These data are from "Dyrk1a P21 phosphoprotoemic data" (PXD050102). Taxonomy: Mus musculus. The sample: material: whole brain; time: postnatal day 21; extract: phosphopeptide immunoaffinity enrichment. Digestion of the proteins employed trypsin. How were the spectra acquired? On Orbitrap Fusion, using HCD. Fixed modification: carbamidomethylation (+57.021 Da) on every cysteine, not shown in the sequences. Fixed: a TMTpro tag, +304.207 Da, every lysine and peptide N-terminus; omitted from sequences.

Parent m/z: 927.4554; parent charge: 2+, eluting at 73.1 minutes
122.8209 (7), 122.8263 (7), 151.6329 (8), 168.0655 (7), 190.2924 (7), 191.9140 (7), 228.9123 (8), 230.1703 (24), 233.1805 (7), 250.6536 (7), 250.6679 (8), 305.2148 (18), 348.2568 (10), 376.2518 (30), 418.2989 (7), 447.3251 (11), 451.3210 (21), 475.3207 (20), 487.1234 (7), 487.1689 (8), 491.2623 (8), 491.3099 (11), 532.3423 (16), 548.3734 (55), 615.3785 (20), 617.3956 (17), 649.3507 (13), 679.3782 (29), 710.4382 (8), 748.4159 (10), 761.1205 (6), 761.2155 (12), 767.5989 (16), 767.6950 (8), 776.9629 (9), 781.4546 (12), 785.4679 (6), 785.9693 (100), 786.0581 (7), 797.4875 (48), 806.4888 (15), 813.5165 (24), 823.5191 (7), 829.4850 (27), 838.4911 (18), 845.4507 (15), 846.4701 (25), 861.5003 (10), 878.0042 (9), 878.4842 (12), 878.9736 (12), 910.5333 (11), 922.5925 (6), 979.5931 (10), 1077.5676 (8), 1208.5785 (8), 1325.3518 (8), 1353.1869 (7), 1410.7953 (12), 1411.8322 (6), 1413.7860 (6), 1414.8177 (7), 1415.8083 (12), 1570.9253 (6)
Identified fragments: [(451.32, "y1"), (548.37, "y2"), (376.25, "b1"), (475.32, "b2"), (532.34, "b3"), (679.38, "b4"), (617.40, "y3-98"), (813.52, "y5-98"), (1077.57, "y7-98"), (615.38, "b4-64"), (845.45, "b6-98"), (1208.58, "b9-98"), (348.26, "a1"), (447.33, "a2"), (305.21, "cleaved tag")]
Suggested sequence: AVGM[Oxidation]PS[Phospho]PVS[Phospho]PK - secure, 99%
Modified residues: oxidation on M4, phosphorylation on S6 and phosphorylation on S9; Calculated monoisotopic mass: 1852.9056 Da; Explained intensity: 33%; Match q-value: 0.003; Protein: AF4/FMR2 family member 4 (Aff4, Q9ESC8); Position in protein: 1047-1057